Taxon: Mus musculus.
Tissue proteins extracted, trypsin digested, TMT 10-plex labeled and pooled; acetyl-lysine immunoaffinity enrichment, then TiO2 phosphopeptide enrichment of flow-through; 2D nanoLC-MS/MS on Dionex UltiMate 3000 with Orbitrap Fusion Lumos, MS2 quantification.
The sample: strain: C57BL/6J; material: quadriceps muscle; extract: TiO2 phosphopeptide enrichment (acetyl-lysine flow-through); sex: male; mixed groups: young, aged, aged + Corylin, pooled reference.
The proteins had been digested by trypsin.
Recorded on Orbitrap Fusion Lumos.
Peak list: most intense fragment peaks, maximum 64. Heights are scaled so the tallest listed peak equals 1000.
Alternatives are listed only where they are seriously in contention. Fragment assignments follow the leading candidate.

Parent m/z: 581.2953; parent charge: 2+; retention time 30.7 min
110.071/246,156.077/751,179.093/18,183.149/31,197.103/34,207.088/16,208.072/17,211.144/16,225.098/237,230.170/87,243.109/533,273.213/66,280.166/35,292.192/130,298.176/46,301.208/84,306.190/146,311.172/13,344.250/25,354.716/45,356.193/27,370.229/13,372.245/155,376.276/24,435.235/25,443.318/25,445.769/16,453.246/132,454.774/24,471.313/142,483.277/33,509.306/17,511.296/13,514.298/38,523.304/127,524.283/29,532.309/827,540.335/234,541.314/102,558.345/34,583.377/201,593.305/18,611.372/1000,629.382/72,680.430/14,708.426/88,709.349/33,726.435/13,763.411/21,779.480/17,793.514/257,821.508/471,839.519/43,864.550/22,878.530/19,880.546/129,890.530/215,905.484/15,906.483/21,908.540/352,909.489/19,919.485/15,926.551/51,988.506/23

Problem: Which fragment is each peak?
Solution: 156.077 -> y1, 243.109 -> y2, 356.193 -> y3, 453.246 -> y4, 524.283 -> y5, 301.208 -> b1, 372.245 -> b2, 471.313 -> b3, 709.349 -> b5, 919.485 -> b7, 225.098 -> y2-H2O, 435.235 -> y4-H2O, 593.305 -> y6-H3PO4, 763.411 -> y8-H3PO4, 540.335 -> b4-H3PO4, 611.372 -> b5-H3PO4, 708.426 -> b6-H3PO4, 821.508 -> b7-H3PO4, 908.540 -> b8-H3PO4, 988.506 -> b8-H2O, 273.213 -> a1, 344.250 -> a2, 443.318 -> a3, 532.309 -> precursor-H3PO4 2+, 183.149 -> int PL-CO, 211.144 -> int PL, 280.166 -> int PLS-H2O, 298.176 -> int PLS, 110.071 -> imm H, 230.170 -> tag ion

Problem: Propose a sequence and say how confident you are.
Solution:
1. (+229.16)-AAVS(+79.97)APLSH (secure)

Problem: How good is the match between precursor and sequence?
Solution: From the calculated m/z, 581.2970, an error of -2.9 ppm follows.

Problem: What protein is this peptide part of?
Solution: Histidine-rich calcium-binding protein (Hrc, Q9WVE4), residues 588 to 596.